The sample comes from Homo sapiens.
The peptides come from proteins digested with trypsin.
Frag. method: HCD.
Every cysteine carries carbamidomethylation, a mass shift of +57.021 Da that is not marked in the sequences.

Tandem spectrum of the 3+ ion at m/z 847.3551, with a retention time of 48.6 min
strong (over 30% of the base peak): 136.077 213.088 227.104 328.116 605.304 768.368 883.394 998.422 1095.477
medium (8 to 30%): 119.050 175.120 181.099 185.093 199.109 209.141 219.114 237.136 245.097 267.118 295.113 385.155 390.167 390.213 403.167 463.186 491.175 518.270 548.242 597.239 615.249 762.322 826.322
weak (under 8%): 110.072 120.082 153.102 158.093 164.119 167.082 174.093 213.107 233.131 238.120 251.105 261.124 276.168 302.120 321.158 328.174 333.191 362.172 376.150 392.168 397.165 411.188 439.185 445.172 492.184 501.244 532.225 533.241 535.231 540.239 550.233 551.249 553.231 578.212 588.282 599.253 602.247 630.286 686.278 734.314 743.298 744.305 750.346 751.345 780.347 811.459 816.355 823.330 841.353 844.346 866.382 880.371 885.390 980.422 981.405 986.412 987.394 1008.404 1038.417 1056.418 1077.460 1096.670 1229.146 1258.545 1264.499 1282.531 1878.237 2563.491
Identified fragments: 175.120 -> y1 +R, 276.168 -> y2 +T, 333.191 -> y3 +G, 390.213 -> y4 +G, 518.270 -> y5 +Q, 605.304 -> y6 +S, 768.368 -> y7 +Y, 883.394 -> y8 +D, 998.422 -> y9 +D, 1095.477 -> y10 +P, 548.242 -> y10++, 1258.545 -> y11 +Y, 295.113 -> b2 +YM, 686.278 -> b5 +FPM(ox), 743.298 -> b6 +G, 844.346 -> b7 +T, 1056.418 -> b9 +PD, 1282.531 -> b11 +PE, 158.093 -> y1-NH3, 501.244 -> y5-NH3, 588.282 -> y6-NH3, 751.345 -> y7-NH3, 980.422 -> y9-H2O, 981.405 -> y9-NH3, 1077.460 -> y10-H2O, 734.314 -> y13-NH3++, 780.347 -> b7-CH4SO, 826.322 -> b7-H2O, 1038.417 -> b9-H2O, 1264.499 -> b11-H2O, 267.118 -> a2, 841.353 -> p-H2O+++, 181.099 -> int. TP-H2O, 185.093 -> int. PD-CO, 199.109 -> int. TP, 213.088 -> int. PD, 227.104 -> int. PE, 233.131 -> int. YP-CO, 245.097 -> int. PM(ox), 251.105 -> int. YS, 261.124 -> int. YP, 302.120 -> int. PM(ox)G, 328.116 -> int. PDD, 376.150 -> int. YPD, 390.167 -> int. PEY, 392.168 -> int. FPM(ox), 403.167 -> int. PM(ox)GT, 411.188 -> int. TPDP, 439.185 -> int. PDPE, 578.212 -> int. PDDYS, 602.247 -> int. PDPEY, 615.249 -> int. PM(ox)GTPD, 120.082 -> Imm-F, 136.077 -> Imm-Y
Best hit: YMFPM(ox)GTPDPEYPDDYSQGGTR - 0.98
Modified residues: oxidation on M5
Molecular formula: C111H154N26O39S2
Calculated monoisotopic mass: 2539.0308 Da
Bonds covered: 16 of 21
Taxon: Homo sapiens
Measured neutral mass: 2539.043 Da
Residues the ladder does not order: Y1-M2, F3-M5, P8-D9, P10-E11